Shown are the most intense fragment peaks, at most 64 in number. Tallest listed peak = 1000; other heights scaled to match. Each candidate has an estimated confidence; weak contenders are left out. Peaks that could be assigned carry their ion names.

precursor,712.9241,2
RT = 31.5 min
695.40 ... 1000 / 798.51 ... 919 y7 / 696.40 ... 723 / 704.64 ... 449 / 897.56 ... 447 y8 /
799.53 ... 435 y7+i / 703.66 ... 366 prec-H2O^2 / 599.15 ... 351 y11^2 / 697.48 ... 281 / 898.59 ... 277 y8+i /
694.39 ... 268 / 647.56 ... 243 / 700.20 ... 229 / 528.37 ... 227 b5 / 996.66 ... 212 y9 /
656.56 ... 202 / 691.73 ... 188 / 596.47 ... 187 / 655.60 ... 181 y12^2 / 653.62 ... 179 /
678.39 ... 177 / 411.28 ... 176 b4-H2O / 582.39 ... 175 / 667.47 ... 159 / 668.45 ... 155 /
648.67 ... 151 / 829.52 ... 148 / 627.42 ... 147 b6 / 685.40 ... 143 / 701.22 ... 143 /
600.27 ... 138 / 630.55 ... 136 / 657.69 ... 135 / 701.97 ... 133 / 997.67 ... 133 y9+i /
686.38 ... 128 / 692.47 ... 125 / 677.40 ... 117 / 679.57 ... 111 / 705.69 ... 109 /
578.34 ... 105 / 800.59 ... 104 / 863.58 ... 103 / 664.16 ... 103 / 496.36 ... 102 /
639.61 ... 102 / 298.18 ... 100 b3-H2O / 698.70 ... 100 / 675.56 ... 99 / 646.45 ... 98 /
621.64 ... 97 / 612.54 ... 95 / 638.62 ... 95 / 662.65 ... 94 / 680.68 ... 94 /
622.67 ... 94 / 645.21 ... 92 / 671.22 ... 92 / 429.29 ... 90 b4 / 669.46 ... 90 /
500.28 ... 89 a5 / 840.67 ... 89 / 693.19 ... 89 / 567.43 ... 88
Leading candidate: DISLVVPKDRVAL (prob. 99%)
PTMs: none; Monoisotopic mass: 1423.8399 Da; Bond coverage: 5 of 12; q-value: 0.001; Residues the ladder does not order: S3-L4, P7-L13

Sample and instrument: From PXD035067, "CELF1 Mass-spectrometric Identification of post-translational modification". organism=Homo sapiens. Sample details: strain: MCF-10A; material: cells, GFP-CELF1 immunoprecipitate gel band; genotype: overexpression of GFP-tagged wild-type CELF1; extract: chymotrypsin digest. Protease for the digest: chymotrypsin. The fragmentation method was CID, and the measurements were made on Orbitrap Fusion Lumos. The fragment scans are low resolution (about ±0.5 m/z).